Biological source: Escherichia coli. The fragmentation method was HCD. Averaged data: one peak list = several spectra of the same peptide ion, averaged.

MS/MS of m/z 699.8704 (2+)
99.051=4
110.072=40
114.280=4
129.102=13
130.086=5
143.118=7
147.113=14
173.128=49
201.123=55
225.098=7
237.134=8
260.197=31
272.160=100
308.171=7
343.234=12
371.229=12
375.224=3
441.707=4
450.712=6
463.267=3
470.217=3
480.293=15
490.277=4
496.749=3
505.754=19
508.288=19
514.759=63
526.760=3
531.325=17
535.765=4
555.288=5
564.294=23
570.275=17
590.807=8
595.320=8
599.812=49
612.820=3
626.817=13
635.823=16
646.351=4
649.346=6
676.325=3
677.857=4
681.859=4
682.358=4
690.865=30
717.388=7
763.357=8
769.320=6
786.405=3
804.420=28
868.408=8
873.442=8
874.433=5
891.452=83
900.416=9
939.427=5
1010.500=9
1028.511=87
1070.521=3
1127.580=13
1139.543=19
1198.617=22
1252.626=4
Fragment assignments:
110.07,imm H
129.10,y1-H2O
130.09,y1-NH3
147.11,y1
173.13,a2
201.12,b2
225.10,internal-HS
237.13,internal-VH
260.20,y2
272.16,b3
308.17,internal-AVH
343.23,a4
371.23,b4
375.22,y3
480.29,a5
490.28,b5-H2O
505.75,y9-H2O^2
508.29,b5
514.76,y9^2
531.33,y4
555.29,y10-H2O^2
564.29,y10^2
570.28,b11^2
590.81,y11-H2O^2
595.32,b6
599.81,y11^2
626.82,b12^2
646.35,y5
649.35,y12^2
682.36,b7
690.87,parent-H2O^2
717.39,y6
786.41,y7-H2O
804.42,y7
868.41,b9
873.44,y8-H2O
874.43,y8-NH3
891.45,y8
1010.50,y9-H2O
1028.51,y9
1127.58,y10
1139.54,b11
1198.62,y11
1252.63,b12
Candidate: TVAVHSSADRDLK
Est. probability: 0.99
Mods: none | Molecular formula: C58H99N19O21 | Calculated monoisotopic mass: 1397.7263 Da | Intensity explained: 91%